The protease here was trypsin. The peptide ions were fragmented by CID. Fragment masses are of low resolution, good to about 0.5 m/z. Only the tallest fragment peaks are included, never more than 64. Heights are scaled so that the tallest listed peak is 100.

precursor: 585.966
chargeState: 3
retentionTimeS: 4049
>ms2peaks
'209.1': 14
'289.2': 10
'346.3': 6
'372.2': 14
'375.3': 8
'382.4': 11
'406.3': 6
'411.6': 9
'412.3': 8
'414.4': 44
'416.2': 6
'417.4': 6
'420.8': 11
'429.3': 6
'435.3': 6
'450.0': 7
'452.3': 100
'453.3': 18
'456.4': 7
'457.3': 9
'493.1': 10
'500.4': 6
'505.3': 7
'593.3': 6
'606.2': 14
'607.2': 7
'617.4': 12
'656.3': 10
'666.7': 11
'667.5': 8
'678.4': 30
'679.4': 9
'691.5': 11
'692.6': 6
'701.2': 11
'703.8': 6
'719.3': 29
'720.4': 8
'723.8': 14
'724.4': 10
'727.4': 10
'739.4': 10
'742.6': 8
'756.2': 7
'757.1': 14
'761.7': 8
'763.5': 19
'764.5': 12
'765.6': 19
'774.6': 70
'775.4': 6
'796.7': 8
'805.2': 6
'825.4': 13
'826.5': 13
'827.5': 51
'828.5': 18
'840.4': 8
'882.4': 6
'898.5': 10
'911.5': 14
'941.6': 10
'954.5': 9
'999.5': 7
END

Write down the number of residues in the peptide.
Peptide length = 16 residues.

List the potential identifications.
  AHTNVSFTAPHLM[+15.9949]VSK, 99%

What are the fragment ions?
827.5 y7, 414.4 y7++, 898.5 y8, 450.0 y8++, 999.5 y9, 500.4 y9++, 617.4 y11++, 723.8 y13++, 774.6 y14++, 209.1 b2, 739.4 b7-H2O, 840.4 b8-H2O, 456.4 b9-H2O++, 828.5 y7 M+1